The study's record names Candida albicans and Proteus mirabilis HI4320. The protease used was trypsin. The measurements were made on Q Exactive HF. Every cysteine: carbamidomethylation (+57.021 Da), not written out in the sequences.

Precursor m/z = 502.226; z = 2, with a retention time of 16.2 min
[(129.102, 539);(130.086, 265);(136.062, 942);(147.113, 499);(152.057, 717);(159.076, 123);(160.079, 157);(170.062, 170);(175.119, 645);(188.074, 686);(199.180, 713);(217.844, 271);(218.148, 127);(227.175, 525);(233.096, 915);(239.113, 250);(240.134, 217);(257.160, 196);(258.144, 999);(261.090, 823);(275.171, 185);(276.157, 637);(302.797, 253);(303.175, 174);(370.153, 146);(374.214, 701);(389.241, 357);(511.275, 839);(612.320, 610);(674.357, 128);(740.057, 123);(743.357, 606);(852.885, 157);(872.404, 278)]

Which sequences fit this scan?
{"MEMTHAQR": "secure, 99%"}

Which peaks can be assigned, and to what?
y(1)	175.119
a(2)	233.096
b(2)	261.090
y(2)	303.175
int MTH	370.153
y(3)	374.214
y(4)	511.275
y(5)	612.320
y(6)	743.357
y(7)	872.404